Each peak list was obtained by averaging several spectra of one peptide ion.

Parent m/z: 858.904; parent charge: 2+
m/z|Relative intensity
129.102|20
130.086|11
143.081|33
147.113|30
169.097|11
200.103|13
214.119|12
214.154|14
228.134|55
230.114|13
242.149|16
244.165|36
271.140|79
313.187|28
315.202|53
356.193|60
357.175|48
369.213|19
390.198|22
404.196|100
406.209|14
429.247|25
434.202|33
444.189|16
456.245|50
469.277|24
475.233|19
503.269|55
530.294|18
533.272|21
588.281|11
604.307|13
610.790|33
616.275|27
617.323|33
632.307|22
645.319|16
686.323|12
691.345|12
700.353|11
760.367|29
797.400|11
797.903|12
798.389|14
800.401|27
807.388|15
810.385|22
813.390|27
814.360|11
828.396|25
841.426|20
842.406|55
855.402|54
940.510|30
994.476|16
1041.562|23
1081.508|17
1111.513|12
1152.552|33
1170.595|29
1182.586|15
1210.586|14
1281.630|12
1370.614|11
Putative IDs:
  AAQYV[+31.9898]ASHPGEVC[+57.0215]PAK, 0.99
PTMs: dioxidation on V5 and carbamidomethylation on C13
Calculated mass: 1715.7937 Da
Bonds covered: 10 of 15
Protein match: Alkyl hydroperoxide reductase C (ahpC, P0AE08)
Residues: 154-169
Interpreted peaks:
271.14 → b3
315.20 → y3
434.20 → b4
143.08 → b2
1152.55 → y11
147.11 → y1
760.37 → y7
129.10 → y1-18
475.23 → y4
1081.51 → y10
994.48 → y9
406.21 → a4
686.32 → y6-17
130.09 → y1-17

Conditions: The sample comes from Escherichia coli. The spectra were recorded with HCD fragmentation.